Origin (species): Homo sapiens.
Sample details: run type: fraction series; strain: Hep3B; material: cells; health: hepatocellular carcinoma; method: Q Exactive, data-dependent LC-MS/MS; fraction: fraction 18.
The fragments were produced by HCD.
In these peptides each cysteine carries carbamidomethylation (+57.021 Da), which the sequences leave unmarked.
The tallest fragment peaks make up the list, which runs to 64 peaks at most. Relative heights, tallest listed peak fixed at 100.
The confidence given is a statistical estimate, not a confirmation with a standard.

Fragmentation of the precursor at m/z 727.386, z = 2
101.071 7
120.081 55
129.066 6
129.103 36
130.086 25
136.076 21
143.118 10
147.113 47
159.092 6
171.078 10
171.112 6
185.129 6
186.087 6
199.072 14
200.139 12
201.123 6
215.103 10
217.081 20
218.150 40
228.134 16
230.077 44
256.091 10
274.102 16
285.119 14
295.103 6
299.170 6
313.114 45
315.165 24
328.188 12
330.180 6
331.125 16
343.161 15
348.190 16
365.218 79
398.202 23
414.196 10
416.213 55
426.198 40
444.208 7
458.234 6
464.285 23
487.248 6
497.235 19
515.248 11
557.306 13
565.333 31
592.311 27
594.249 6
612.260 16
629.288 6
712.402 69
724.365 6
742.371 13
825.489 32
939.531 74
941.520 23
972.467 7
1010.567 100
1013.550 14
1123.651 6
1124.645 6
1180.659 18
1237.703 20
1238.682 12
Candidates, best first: {"TN[Deamidated]GGLANIFTVFAK": 0.99}
Chemical formula: C67H104N16O20
Theoretical neutral mass: 1452.7613 Da
Explained intensity: 81%
Bonds covered: 12 of 13
Organism: Homo sapiens
Fragment matches: 1010.567: y9, 365.218: y3, 939.531: y8, 712.402: y6, 120.081: imm F, 416.213: a5, 147.113: y1, 313.114: b4-H2O, 230.077: N[Deamidated]GG internal, 218.150: y2, 426.198: b5-H2O, 129.103: y1-H2O, 825.489: y7, 565.333: y5, 130.086: y1-NH3, 464.285: y4, 217.081: b2, 1237.703: y12, 497.235: b6-H2O, 1180.659: y11, 274.102: b3, 612.260: b7-NH3, 348.190: y3-NH3, 228.134: NI internal, 331.125: b4, 343.161: N[Deamidated]GGL internal, 199.072: b2-H2O, 742.371: b8, 200.139: y2-H2O, 515.248: b6, 143.118: GL-CO internal, 256.091: b3-H2O, 972.467: b10-H2O, 444.208: b5, 1124.645: y10 iso1, 1123.651: y10, 629.288: b7, 201.123: y2-NH3, 299.170: LAN internal, 171.112: GL internal, 487.248: a6, 186.087: AN internal, 724.365: b8-H2O, 185.129: LA internal